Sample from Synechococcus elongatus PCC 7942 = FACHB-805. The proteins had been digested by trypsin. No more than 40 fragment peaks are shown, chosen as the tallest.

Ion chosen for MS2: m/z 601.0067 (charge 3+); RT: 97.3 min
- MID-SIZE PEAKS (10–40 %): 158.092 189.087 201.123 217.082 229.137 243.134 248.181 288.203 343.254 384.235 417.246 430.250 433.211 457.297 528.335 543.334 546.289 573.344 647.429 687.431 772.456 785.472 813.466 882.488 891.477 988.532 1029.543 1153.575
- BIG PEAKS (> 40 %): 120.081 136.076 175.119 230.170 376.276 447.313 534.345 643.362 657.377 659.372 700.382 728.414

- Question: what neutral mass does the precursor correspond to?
  By the relation M = (m/z − 1.00728) × 3, M is 1799.998 Da.

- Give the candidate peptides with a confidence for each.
  1. [TMT6plex]-INADGISELIEELR 99%

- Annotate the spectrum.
  700.38 b5, 230.17 whole tag, 175.12 y1, 659.37 y5, 643.36 b4, 988.53 y8, 546.29 y4, 288.20 y2, 772.46 y6, 457.30 b2, 217.08 int(SE), 1029.54 b8, 343.25 b1, 201.12 int(IS), 158.09 y1-NH3, 785.47 a6, 813.47 b6, 882.49 b7-H2O, 528.34 b3, 417.25 y3, 243.13 int(EL), 189.09 int(SE-CO)

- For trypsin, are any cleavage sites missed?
  It has none.

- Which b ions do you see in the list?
  b1, b2, b3, b4, b5, b6 and b8.

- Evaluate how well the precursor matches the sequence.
  Compared with the calculated m/z (601.0017), the error amounts to +8.4 ppm.

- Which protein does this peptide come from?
  ATP phosphoribosyltransferase (hisG, Q31Q54), residues 194 to 207.